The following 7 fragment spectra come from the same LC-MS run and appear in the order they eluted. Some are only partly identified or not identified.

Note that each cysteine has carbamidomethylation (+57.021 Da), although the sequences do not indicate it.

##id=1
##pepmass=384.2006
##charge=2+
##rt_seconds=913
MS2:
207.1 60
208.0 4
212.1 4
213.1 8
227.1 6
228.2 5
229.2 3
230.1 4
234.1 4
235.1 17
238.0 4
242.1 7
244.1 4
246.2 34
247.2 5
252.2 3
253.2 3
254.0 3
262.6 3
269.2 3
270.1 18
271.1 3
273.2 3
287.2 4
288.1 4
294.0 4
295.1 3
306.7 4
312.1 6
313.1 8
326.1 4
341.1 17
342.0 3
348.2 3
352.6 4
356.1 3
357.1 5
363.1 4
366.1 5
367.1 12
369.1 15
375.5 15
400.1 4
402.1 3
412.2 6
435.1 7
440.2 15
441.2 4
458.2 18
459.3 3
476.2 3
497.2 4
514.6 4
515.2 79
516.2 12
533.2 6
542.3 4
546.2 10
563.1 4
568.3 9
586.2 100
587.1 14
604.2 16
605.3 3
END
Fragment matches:
  207.1 a2+
  235.1 b2+
  246.2 y2+
  458.2 y4-H2O+
  476.2 y4+
  604.2 y6+
  605.3 y6+ M+1
First choice: YAGTEVK (favoured)

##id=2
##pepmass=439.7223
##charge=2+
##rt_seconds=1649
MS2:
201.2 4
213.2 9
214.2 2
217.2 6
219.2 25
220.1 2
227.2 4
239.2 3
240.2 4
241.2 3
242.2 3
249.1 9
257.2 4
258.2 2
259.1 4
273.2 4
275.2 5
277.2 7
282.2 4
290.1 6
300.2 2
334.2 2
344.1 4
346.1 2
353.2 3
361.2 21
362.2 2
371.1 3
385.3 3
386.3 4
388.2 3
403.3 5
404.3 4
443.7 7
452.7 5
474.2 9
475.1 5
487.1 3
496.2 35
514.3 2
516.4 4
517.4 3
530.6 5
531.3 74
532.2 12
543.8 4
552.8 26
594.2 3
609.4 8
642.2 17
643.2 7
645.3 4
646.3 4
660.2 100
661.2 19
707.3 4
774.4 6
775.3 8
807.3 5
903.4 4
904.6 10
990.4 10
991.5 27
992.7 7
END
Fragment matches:
  201.2 b2-H2O+
  219.2 b2+
  273.2 y2-NH3+
  290.1 y2+
  344.1 y3-NH3+
  361.2 y3+
  362.2 y3+ M+1
  474.2 y4+
  514.3 y5-NH3+
  531.3 y5+
  532.2 y5+ M+1
  642.2 y6-H2O+
  660.2 y6+
  661.2 y6+ M+1
  807.3 y7+
First choice: AFEGLADR (secure)
Modifications: none | Molecular formula: C38H59N11O13 | Monoisotopic mass: 877.4294 Da | Bonds covered: 6 of 7 | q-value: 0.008 | Protein match: Signal recognition particle protein (ffh, P37105)

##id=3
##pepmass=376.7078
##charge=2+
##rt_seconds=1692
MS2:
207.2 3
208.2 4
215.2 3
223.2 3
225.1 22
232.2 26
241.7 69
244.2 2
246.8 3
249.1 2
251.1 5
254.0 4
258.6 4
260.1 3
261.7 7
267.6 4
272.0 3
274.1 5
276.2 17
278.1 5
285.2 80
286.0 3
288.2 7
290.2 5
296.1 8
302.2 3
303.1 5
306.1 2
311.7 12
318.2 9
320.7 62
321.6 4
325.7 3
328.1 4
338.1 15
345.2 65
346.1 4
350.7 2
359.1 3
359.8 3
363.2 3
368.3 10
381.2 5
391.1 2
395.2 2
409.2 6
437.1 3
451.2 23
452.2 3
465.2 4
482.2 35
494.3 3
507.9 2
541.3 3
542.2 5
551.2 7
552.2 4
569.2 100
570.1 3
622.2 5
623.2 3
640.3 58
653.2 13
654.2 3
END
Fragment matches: no assignments
First choice: unknown

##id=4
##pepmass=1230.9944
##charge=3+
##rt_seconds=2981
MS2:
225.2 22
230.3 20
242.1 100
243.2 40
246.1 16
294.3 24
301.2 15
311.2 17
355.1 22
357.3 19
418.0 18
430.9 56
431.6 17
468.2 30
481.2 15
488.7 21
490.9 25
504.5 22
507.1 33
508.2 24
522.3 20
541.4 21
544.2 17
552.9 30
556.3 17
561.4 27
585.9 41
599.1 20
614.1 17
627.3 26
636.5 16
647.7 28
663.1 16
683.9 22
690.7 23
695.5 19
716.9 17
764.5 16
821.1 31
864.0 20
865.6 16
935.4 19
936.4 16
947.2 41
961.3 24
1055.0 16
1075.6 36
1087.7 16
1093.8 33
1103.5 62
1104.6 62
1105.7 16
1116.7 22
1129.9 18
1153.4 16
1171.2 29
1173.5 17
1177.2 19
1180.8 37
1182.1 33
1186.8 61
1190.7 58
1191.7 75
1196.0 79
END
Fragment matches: no assignments
First choice: unknown

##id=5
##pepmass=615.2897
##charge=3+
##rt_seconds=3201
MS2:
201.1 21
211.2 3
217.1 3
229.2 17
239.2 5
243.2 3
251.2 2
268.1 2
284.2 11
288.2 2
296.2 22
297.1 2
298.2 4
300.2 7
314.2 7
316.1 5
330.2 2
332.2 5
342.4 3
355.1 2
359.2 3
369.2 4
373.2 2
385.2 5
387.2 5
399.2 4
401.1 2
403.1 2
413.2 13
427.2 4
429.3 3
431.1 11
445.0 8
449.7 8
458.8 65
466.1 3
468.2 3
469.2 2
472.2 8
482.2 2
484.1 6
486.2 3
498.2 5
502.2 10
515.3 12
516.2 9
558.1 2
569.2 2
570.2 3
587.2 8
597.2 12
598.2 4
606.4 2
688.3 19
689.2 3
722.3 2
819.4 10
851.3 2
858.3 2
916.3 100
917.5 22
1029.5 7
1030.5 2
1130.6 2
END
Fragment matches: no assignments
First choice: unknown

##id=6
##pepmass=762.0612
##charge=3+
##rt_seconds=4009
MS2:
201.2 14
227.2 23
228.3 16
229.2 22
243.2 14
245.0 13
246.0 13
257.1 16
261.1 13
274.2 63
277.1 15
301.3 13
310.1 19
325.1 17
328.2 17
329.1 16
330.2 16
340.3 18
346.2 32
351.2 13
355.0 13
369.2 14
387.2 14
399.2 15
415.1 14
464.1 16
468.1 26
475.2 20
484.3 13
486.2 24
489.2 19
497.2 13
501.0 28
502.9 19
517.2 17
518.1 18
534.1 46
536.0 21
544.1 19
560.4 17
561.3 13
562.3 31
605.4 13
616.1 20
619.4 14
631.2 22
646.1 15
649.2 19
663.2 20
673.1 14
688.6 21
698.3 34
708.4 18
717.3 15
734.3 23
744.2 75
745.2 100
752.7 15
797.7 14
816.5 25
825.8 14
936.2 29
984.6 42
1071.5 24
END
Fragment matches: no assignments
First choice: unidentified

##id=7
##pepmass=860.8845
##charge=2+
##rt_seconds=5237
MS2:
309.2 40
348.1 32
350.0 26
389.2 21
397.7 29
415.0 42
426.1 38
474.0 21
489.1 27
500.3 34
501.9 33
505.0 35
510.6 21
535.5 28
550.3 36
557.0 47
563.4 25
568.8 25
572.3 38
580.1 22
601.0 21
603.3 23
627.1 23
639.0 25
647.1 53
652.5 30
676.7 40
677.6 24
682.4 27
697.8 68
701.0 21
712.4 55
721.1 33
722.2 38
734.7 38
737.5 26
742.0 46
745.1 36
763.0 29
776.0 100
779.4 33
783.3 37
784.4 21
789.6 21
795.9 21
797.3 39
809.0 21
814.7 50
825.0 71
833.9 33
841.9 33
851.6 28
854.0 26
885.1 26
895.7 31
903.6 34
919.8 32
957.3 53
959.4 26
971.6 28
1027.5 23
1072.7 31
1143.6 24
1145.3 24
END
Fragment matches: no assignments
First choice: no confident match

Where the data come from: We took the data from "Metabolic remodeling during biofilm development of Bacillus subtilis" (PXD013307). organism=Bacillus subtilis subsp. subtilis NCIB 3610 = ATCC 6051 = DSM 10. Conditions of this sample: strain: NCIB 3610; material: pellicle biofilm cells; time: 28 h. Enzyme: trypsin. Precursor fragmentation: HCD. Fragment masses are of low resolution, good to about 0.5 m/z.